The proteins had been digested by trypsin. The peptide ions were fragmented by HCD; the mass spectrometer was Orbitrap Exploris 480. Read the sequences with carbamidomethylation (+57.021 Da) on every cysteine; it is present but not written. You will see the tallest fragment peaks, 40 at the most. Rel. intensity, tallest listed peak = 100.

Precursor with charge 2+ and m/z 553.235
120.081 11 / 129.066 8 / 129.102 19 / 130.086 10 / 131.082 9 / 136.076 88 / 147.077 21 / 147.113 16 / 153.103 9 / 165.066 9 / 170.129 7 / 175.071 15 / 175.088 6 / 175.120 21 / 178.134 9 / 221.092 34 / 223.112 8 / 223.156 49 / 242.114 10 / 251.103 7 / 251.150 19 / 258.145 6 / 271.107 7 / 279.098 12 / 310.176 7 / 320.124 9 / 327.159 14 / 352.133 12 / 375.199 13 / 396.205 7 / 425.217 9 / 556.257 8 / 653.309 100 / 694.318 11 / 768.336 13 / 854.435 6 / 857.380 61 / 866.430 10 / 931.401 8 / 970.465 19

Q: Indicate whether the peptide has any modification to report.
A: None to report.

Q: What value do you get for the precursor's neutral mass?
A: First m/z − 1.00728, then × 2: 1104.455 Da.

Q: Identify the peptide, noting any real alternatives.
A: SSYDPMYSR 99%

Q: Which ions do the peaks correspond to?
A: 653.31 y5; 136.08 immonium Y; 147.08 a2; 175.12 y1; 175.07 b2; 327.16 y5^2; 768.34 y6; 279.10 internal YD; 320.12 b3-18; 425.22 y3; 931.40 y7; 556.26 y4; 251.10 internal SY

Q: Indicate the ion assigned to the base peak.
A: The annotation at m/z 653.309 is y5, which stands for the last 5 residues (PMYSR), charge 1+.

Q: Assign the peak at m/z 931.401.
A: The ion observed at m/z 931.401 is y7. It represents the last 7 residues (YDPMYSR), charge 1+.